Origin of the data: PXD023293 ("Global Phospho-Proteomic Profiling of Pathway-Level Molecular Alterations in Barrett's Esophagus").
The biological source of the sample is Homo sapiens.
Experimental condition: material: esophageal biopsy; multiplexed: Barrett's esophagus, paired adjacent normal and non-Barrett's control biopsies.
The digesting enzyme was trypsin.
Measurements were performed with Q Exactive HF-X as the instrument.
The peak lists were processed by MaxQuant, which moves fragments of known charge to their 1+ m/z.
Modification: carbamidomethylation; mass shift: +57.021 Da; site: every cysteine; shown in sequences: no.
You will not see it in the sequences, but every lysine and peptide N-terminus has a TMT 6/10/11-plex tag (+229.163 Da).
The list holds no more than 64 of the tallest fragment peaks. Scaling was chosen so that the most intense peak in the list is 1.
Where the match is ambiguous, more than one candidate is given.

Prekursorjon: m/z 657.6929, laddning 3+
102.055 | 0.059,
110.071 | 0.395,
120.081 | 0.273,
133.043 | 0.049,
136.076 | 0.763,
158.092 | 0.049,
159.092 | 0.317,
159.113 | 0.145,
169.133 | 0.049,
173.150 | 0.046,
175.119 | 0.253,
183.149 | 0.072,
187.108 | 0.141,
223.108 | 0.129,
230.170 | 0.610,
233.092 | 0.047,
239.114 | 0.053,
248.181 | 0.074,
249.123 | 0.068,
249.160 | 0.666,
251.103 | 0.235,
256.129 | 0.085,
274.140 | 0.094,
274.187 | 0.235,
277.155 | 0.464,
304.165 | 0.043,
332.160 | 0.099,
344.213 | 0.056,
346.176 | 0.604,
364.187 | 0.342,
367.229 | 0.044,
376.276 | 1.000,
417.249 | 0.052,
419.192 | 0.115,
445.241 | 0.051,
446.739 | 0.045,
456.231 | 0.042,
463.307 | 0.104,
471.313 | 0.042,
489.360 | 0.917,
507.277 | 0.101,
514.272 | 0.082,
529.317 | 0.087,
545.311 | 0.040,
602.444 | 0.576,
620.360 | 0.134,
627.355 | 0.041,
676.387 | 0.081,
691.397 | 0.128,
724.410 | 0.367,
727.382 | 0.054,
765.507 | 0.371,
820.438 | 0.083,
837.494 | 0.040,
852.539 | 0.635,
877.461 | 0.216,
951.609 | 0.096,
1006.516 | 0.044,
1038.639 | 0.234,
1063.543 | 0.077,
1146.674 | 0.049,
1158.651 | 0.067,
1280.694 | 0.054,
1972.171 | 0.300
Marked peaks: 175.119 = y1 +R, 514.272 = y4 +THT, 627.355 = y5 +I, 724.410 = y6 +P, 837.494 = y7 +L, 344.213 = b1 +N, 507.277 = b2 +Y, 620.360 = b3 +L, 691.397 = b4 +A, 820.438 = b5 +E, 877.461 = b6 +G, 1063.543 = b7 +W, 158.092 = y1-NH3, 249.123 = y4-NH3²⁺, 102.055 = E immonium, 110.071 = H immonium, 136.076 = Y immonium, 159.092 = W immonium, 230.170 = tag ion
Sequence: NYLAEGWALPITHTR, firm, 99%
Modified residues: only the fixed ones
Chemical formula: C88[13C]4H140N23[15N]O24
Error: -0.4 ppm
Bond coverage: 12 of 14
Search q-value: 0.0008
From protein: Trafficking protein particle complex subunit 10 (TRAPPC10, P48553)
Position in protein: 508-522
Precursor neutral mass: 1970.057 Da